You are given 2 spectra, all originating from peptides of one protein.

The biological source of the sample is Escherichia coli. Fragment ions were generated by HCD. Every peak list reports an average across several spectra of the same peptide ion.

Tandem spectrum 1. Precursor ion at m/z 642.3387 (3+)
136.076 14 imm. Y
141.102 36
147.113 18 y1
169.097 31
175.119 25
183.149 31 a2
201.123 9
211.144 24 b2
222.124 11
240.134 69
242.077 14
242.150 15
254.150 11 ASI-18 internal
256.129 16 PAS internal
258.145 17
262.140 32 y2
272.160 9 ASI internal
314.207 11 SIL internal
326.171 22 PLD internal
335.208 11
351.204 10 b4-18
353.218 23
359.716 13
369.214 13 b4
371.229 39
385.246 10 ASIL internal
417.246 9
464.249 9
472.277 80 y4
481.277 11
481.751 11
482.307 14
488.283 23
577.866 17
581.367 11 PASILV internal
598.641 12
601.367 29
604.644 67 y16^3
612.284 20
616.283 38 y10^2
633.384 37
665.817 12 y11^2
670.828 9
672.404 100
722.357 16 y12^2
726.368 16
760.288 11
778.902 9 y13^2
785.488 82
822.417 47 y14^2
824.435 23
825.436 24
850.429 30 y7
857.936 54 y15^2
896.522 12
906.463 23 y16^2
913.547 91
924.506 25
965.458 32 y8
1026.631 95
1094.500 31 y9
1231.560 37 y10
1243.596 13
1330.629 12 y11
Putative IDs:
* LPASILVHEN[+0.9840]SYQPLDK: 0.99

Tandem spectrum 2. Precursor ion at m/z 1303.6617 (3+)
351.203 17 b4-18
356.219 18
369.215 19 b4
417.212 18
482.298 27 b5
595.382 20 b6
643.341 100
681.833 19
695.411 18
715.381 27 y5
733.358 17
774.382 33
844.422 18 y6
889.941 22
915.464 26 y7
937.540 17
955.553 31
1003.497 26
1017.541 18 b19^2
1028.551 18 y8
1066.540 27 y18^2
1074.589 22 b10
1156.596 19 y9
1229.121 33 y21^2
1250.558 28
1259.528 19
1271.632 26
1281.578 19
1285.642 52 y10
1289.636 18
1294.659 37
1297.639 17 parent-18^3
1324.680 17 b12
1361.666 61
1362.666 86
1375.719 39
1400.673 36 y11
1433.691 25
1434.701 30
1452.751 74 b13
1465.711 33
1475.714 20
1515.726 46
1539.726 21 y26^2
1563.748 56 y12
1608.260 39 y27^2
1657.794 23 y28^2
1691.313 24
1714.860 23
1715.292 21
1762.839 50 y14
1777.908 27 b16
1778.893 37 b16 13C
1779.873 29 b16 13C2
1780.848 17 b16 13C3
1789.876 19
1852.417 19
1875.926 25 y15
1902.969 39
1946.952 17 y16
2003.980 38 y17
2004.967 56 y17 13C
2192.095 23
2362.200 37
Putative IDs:
* LPASILVHENSYQPLDKGALAQYDEQLAEYYLTR: 0.99

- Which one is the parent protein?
  Oxygen-insensitive NADPH nitroreductase (nfsA, P17117).

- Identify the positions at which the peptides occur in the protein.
  LPASILVHENSYQPLDK (170-186), LPASILVHENSYQPLDKGALAQYDEQLAEYYLTR (170-203).

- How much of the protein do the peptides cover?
  34 of its 240 residues (14%).